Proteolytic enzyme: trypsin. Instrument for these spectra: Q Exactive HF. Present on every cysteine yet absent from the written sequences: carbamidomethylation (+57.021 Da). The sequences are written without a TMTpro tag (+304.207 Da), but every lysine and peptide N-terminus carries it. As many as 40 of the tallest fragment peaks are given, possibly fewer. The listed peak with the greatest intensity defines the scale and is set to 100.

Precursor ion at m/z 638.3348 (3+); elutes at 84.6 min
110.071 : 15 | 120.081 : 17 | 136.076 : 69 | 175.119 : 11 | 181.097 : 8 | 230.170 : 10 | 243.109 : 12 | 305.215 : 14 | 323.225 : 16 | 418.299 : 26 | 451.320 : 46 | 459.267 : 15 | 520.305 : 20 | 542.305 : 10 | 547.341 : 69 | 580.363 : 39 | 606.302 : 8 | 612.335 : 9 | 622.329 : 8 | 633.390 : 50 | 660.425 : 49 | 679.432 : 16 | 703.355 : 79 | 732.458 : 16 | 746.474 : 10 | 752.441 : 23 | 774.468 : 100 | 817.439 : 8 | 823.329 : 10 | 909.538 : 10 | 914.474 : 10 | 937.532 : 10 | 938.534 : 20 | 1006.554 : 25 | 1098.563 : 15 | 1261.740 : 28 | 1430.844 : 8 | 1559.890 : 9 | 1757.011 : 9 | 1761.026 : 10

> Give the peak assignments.
136.076 -> Imm-Y | 175.119 -> y1 | 305.215 -> cleaved tag | 418.299 -> b1 | 459.267 -> y4 | 542.305 -> y5-CH4SO | 547.341 -> b2 | 606.302 -> y5 | 660.425 -> b3 | 703.355 -> y6 | 746.474 -> a4 | 752.441 -> y7-CH4SO | 774.468 -> b4 | 909.538 -> a5 | 937.532 -> b5

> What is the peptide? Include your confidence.
LELNYCIPM[+15.9949]GVQR 99%

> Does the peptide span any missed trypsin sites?
No missed cleavages.